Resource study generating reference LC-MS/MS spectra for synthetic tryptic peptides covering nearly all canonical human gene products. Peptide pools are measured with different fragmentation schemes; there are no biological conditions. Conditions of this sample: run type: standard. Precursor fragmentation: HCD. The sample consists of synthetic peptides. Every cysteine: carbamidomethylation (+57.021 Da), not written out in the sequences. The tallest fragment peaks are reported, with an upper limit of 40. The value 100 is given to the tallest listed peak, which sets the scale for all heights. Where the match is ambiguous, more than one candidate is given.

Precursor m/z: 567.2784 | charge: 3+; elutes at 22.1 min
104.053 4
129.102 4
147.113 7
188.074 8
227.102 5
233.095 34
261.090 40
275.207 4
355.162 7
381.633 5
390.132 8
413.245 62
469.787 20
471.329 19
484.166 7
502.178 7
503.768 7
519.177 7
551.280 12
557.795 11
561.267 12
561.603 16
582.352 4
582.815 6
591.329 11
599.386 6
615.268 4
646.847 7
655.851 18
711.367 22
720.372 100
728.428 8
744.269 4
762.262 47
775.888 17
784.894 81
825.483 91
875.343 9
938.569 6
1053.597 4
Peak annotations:
y1: 147.11
y2: 275.21
y4: 471.33
y5: 599.39
y6: 728.43
y7: 825.48
y7 2+: 413.25
y8: 938.57
y8 2+: 469.79
y9: 1053.60
y10 2+: 591.33
y11 2+: 655.85
y12 2+: 720.37
y13 2+: 784.89
b2: 261.09
b3: 390.13
b4: 519.18
b6: 762.26
b7: 875.34
y1-H2O: 129.10
y10-NH3 2+: 582.82
y11-H2O 2+: 646.85
y12-H2O 2+: 711.37
y13-H2O 2+: 775.89
a2: 233.10
parent-NH3 3+: 561.60
int(PE): 227.10
int(PEQ): 355.16
int(EEQD): 502.18
int(PEQPV): 551.28
M immonium: 104.05
Peptide call: MEEEQDLPEQPVKK (0.99)
Mods: none | Formula: C72H118N18O27S | Calculated mass: 1698.8135 Da | Precursor mass error: -0.0 ppm | Intensity explained: 92% | Bonds covered: 12 of 13 | Observed mass: 1698.813 Da